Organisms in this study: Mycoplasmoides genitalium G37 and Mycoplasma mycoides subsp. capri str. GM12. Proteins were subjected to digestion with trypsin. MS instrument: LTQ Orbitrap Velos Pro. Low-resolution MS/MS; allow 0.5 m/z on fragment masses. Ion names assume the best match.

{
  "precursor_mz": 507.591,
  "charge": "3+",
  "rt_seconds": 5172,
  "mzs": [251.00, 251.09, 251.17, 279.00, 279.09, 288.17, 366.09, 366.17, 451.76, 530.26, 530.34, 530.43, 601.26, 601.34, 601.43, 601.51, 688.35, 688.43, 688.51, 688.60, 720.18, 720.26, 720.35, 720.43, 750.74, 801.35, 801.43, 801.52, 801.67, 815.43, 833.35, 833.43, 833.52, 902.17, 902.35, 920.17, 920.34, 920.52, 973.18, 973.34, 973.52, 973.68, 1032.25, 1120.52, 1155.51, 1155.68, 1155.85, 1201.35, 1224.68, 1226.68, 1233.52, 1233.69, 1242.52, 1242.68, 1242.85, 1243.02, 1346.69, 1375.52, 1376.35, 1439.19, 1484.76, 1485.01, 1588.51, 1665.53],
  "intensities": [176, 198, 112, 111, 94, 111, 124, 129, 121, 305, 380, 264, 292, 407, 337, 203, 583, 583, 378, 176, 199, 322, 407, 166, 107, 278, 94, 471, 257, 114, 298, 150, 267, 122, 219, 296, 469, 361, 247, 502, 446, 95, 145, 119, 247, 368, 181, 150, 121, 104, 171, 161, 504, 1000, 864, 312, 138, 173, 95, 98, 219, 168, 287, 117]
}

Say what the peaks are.
- 288.17: y_2+ +LR
- 530.34: y_4+ +EI
- 601.34: y_5+ +A
- 688.35: y_6+ +S
- 801.52: y_7+ +I
- 1155.68: y_10+ +PEQ
- 1242.68: y_11+ +S
- 279.00: b_2+ +DY
- 366.17: b_3+ +S
- 720.35: b_6+ +PEQ
- 833.35: b_7+ +I
- 920.34: b_8+ +S
- 1120.52: b_10+ +AE
- 1233.52: b_11+ +I
- 1346.69: b_12+ +L
- 1224.68: y_11-H2O+
- 815.43: b_7-H2O+
- 902.35: b_8-H2O+
- 451.76: b_8-H2O++
- 251.09: a_2+

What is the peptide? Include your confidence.
DYSPEQISAEILR, almost certain

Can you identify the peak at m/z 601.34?
The peak at m/z 601.34 belongs to y_5+, i.e. the last 5 residues (AEILR), charge 1+.

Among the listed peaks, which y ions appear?
y2, y4, y5, y6, y7, y10 and y11.